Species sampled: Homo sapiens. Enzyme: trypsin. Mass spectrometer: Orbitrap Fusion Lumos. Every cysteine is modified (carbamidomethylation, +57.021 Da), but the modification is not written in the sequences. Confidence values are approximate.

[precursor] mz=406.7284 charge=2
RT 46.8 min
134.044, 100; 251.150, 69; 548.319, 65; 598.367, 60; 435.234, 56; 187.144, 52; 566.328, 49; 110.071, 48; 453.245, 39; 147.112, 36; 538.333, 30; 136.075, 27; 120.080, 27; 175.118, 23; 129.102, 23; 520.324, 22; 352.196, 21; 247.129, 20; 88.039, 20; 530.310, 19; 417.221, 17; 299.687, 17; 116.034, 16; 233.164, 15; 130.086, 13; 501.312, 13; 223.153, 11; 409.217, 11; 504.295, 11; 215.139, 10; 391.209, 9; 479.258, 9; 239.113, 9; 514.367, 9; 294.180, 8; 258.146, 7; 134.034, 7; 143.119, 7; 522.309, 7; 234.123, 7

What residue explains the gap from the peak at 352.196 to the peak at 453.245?
The spacing of 101.049 matches threonine (T), whose residue mass is 101.048.

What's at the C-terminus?
D, aspartate.

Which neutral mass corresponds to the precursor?
(m/z − 1.00728) × 2 = 811.442 Da.

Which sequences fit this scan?
  LHTTLLD | 0.98

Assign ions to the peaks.
134.044 is y1+; 251.150 is b2+; 548.319 is b5-H2O+; 435.234 is b4-H2O+; 187.144 is int. TL-CO; 566.328 is b5+; 110.071 is Imm-H; 453.245 is b4+; 538.333 is a5+; 352.196 is b3+; 247.129 is y2+; 88.039 is Imm-D; 116.034 is y1-H2O+; 223.153 is a2+; 215.139 is int. TL; 239.113 is int. HT

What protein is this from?
Retinol dehydrogenase 5 (RDH5, Q92781), residues 76 to 82.

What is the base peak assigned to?
Ion y1+ is the peak at m/z 134.044: the last residue (D), charge 1+.